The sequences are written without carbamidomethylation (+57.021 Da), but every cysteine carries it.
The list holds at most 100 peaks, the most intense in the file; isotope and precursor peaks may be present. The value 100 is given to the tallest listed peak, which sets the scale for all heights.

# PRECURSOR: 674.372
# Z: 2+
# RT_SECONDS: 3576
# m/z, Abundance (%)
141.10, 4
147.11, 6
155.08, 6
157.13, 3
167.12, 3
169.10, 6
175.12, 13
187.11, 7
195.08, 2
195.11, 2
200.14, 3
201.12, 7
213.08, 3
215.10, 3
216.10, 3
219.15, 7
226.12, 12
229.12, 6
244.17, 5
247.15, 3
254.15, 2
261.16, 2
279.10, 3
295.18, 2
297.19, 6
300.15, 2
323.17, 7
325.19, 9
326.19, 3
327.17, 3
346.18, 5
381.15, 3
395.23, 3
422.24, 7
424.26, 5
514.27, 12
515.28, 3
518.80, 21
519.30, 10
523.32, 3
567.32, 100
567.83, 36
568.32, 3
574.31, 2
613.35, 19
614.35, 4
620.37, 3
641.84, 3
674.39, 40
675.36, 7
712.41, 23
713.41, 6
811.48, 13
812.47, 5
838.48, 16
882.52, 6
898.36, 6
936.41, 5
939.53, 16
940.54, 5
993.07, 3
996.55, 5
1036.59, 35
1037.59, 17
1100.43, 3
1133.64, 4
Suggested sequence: DVPPGAVVVGNPAR (99%)
Modified residues: none
Theoretical neutral mass: 1346.7306 Da
From protein: Acetyl transferase protein (Rmet_1168, Q1LP72)
Location: 201-214
Observed mass: 1346.729 Da
Order taken from the database: D1-V2, G10-A13
Ion assignments: 175.12 (y(1)) | 514.27 (y(5)) | 613.35 (y(6)) | 712.41 (y(7)) | 811.48 (y(8)) | 882.52 (y(9)) | 939.53 (y(10)) | 1036.59 (y(11)) | 518.80 (y(11)++) | 1133.64 (y(12)) | 567.32 (y(12)++) | 215.10 (b(2)) | 326.19 (y(3)-NH3) | 187.11 (a(2)) | 141.10 (int PA-CO) | 155.08 (int PG) | 167.12 (int PP-CO) | 169.10 (int PA) | 195.11 (int PP) | 226.12 (int PGA) | 323.17 (int PPGA) | 325.19 (int PGAV) | 422.24 (int PPGAV) | 424.26 (int PGAVV) | 523.32 (int PGAVVV) | 515.28 (y(5) isotope) | 519.30 (y(11)++ isotope) | 567.83 (y(12)++ isotope) | 614.35 (y(6) isotope) | 713.41 (y(7) isotope) | 940.54 (y(10) isotope) | 1037.59 (y(11) isotope)

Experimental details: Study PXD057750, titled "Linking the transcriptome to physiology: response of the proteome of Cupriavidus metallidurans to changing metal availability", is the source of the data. This one is from Cupriavidus metallidurans CH34. Experimental condition: medium: Tris-buffered mineral salt medium with sodium gluconate. The digest was prepared with trypsin. Instrument: Orbitrap Exploris 480 (fragmentation by HCD).